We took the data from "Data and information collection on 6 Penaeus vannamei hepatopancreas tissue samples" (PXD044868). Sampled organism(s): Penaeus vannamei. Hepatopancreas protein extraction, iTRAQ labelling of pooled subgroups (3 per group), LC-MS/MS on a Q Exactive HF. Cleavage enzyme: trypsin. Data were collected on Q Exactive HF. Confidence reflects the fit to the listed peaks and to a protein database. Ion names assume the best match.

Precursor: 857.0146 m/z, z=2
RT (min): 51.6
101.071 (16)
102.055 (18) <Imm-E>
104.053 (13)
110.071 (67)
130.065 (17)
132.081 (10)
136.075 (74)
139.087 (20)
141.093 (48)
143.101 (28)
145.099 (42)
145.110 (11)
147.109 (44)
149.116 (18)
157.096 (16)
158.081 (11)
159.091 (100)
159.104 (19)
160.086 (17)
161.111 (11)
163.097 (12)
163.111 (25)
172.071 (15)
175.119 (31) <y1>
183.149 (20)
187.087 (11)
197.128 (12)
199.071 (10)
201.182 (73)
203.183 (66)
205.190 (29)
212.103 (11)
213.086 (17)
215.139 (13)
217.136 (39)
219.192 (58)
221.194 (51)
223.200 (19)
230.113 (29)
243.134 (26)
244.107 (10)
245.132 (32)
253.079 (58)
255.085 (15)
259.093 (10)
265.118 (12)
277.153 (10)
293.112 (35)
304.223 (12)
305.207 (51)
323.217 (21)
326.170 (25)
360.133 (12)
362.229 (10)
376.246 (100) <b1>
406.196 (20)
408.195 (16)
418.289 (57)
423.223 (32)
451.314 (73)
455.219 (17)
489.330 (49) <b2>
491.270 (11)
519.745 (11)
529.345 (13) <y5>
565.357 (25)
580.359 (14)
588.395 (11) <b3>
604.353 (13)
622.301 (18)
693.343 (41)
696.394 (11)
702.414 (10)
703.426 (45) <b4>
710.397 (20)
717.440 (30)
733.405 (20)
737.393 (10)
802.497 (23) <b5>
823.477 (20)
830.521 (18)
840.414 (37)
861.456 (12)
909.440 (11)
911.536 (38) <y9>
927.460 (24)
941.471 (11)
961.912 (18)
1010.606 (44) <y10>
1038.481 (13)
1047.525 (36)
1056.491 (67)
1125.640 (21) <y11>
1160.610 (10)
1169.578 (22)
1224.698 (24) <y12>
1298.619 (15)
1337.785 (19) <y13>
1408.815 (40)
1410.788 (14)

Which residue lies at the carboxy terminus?
Arginine (R).

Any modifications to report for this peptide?
Affirmative: an iTRAQ 8-plex tag on the N-terminus.

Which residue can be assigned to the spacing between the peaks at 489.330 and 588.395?
Subtraction gives 99.065, which matches the residue mass of valine (V) (99.068).

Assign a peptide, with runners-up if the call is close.
(+304.21)-AIVDVPVGEAILGR
Certainty: 99%

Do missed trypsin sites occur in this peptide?
None.

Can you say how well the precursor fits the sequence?
The theoretical m/z is 857.0142, which gives an error of +0.4 ppm.

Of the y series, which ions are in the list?
y1, y5, y9, y10, y11, y12 and y13.

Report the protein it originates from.
ATP synthase subunit alpha (D3W7E4), residues 133 to 146; it is shared, with other genes numbering 1.